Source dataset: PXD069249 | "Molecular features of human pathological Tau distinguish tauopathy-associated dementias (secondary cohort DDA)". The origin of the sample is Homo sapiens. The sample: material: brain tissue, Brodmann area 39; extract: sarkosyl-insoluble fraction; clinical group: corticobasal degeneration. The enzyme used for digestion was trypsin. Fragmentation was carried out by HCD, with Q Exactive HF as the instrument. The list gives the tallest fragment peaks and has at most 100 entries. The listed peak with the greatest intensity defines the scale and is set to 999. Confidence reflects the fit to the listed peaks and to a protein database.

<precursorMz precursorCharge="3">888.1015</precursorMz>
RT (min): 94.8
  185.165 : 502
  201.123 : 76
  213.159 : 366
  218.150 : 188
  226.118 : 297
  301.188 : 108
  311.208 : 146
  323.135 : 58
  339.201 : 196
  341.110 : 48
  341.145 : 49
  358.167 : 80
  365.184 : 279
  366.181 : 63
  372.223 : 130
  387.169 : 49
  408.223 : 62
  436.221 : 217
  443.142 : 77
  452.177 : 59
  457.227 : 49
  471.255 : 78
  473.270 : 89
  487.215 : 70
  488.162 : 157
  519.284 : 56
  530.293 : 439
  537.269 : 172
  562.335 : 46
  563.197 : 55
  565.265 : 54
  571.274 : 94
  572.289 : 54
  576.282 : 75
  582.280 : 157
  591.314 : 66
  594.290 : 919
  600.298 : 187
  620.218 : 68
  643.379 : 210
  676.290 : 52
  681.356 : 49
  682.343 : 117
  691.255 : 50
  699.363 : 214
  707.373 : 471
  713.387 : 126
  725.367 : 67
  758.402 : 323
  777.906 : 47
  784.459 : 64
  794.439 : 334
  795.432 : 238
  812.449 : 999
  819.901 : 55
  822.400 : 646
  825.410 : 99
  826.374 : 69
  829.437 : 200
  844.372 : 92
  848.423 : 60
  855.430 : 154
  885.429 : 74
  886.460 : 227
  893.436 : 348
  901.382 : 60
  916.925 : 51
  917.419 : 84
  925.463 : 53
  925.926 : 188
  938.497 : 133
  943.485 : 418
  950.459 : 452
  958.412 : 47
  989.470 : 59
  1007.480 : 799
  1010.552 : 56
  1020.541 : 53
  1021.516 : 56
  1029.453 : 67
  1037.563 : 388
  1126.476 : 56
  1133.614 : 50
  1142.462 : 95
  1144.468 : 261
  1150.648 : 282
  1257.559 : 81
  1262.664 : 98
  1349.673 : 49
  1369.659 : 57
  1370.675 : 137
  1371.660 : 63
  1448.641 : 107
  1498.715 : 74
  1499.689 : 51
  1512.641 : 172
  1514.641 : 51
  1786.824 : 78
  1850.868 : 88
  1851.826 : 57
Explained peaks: a(2) at 185.165, b(2) at 213.159, internal-PGA at 226.118, internal-LPGA at 339.201, b(4) at 457.227, internal-DNKL at 471.255, internal-EDNK at 487.215, b(10) 2+ at 519.284, b(5) at 571.274, b(6)-H2O at 681.356, b(6)-NH3 at 682.343, b(6) at 699.363, a(7) at 784.459, b(7)-H2O at 794.439, b(7)-NH3 at 795.432, b(7) at 812.449, b(10)-NH3 at 1020.541, b(10) at 1037.563, b(11)-NH3 at 1133.614, b(11) at 1150.648, y(15) at 1512.641, y(19) at 1850.868
Top hit: VLEDNKLPGAIC(+71.04)SLTC(+71.04)GGADIGTAMA
Conf.: highly likely, 90%
Mods: propionamide on C12 and propionamide on C16
Molecular formula: C111H188N30O39S3
Precursor error: +0.5 ppm
Cleavages seen: 7 of 25
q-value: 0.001
From protein: Alpha-aminoadipic semialdehyde dehydrogenase (ALDH7A1, P49419)
Precursor neutral mass: 2661.283 Da
Order not fixed by the main ion series: V1-L2, E3-D4, P8-A10, C12-A26